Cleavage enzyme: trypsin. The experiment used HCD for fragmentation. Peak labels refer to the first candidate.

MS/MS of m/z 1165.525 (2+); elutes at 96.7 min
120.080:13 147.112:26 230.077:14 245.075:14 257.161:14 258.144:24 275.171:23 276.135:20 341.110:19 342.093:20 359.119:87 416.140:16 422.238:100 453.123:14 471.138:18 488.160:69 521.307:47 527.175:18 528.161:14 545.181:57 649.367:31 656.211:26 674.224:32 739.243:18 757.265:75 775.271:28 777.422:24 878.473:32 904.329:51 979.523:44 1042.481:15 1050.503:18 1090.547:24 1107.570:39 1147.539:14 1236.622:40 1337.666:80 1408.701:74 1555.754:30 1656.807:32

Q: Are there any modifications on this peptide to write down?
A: The answer is yes: acetylation on the N-terminus.

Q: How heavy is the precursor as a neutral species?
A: 2329.035 Da, calculated as (m/z − 1.00728) × 2.

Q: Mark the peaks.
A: 147.112 (y1); 275.171 (y2); 422.238 (y3); 521.307 (y4); 649.367 (y5); 777.422 (y6); 878.473 (y7); 979.523 (y8); 1107.570 (y9); 1236.622 (y10); 1337.666 (y11); 1408.701 (y12); 1555.754 (y13); 1656.807 (y14); 359.119 (b3); 488.160 (b4); 545.181 (b5); 674.224 (b6); 775.271 (b7); 257.161 (y2-H2O); 258.144 (y2-NH3); 1090.547 (y9-NH3); 341.110 (b3-H2O); 342.093 (b3-NH3); 471.138 (b4-NH3); 527.175 (b5-H2O); 528.161 (b5-NH3); 656.211 (b6-H2O); 757.265 (b7-H2O); 904.329 (b8-H2O); 230.077 (int. ND); 245.075 (int. DE); 276.135 (int. FQ); 416.140 (int. NDEG); 120.080 (F immonium)

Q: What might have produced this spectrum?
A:
* (+42.01)-SNDEGETFATEQTTQQVFQK - 99%

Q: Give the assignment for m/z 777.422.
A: mz=777.422; ion=y6; description=the last 6 residues (QQVFQK), charge 1+

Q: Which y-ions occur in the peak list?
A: y1, y2, y3, y4, y5, y6, y7, y8, y9, y10, y11, y12, y13 and y14.

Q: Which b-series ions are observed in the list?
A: b3, b4, b5, b6 and b7.